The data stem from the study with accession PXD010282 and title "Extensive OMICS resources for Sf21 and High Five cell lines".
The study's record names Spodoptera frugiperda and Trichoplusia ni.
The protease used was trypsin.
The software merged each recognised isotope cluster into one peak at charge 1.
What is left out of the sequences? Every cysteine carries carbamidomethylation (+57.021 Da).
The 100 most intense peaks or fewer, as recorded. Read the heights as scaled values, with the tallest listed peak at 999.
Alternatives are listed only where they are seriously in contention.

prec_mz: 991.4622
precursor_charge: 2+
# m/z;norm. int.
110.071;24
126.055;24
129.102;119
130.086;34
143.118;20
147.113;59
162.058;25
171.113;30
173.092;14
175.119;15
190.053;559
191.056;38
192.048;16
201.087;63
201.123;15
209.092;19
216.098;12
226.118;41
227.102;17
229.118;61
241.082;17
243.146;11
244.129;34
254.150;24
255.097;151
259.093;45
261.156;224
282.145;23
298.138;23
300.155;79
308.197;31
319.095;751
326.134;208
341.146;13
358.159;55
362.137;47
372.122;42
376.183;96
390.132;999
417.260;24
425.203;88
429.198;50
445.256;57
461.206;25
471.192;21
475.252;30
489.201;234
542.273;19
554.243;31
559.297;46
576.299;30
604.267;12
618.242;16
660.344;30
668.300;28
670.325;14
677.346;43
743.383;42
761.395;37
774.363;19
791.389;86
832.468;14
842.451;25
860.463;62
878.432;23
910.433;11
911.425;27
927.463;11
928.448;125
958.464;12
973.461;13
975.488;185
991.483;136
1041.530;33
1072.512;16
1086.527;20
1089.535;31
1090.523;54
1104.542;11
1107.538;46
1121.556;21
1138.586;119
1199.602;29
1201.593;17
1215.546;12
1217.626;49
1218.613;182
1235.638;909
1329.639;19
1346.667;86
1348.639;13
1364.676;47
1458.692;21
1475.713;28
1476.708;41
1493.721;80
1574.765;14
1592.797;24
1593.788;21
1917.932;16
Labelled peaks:
* 147.113 = y1
* 261.156 = y2
* 376.183 = y3
* 475.252 = y4
* 576.299 = y5
* 677.346 = y6
* 791.389 = y7
* 928.448 = y8
* 1041.530 = y9
* 1138.586 = y10
* 1235.638 = y11
* 1364.676 = y12
* 1493.721 = y13
* 1592.797 = y14
* 190.053 = b1
* 319.095 = b2
* 390.132 = b3
* 489.201 = b4
* 618.242 = b5
* 129.102 = y1-H2O
* 130.086 = y1-NH3
* 243.146 = y2-H2O
* 244.129 = y2-NH3
* 774.363 = y7-NH3
* 910.433 = y8-H2O
* 911.425 = y8-NH3
* 1121.556 = y10-NH3
* 1217.626 = y11-H2O
* 1218.613 = y11-NH3
* 1346.667 = y12-H2O
* 1475.713 = y13-H2O
* 1476.708 = y13-NH3
* 255.097 = b2-CH4SO
* 326.134 = b3-CH4SO
* 372.122 = b3-H2O
* 425.203 = b4-CH4SO
* 471.192 = b4-H2O
* 554.243 = b5-CH4SO
* 162.058 = a1
* 362.137 = a3
* 461.206 = a4
* 143.118 = int AV-CO
* 171.113 = int AV
* 173.092 = int EA-CO
* 201.087 = int EA
* 201.123 = int TV
* 209.092 = int EP-H2O
* 216.098 = int NT
* 227.102 = int EP
* 229.118 = int VE
* 241.082 = int EE-H2O
* 259.093 = int EE
* 282.145 = int EAV-H2O
* 300.155 = int EAV
* 308.197 = int PPL
* 358.159 = int VEE
* 429.198 = int EAVE
* 445.256 = int PPLH
* 559.297 = int PPLHN
* 660.344 = int PPLHNT
* 110.071 = Imm-H
* 191.056 = b1 isotope
* 1593.788 = y14 isotope
Possible peptides: {"[+42.0106]-M[+15.9949]EAVEEPPLHNTTVDNK": "near certain"}
Elemental formula: C83H132N22O32S
Share of listed intensity explained: 85%
Cleavages seen: 16 of 16
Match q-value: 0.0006
Neutral mass: 1980.910 Da
Order not fixed by the main ion series: none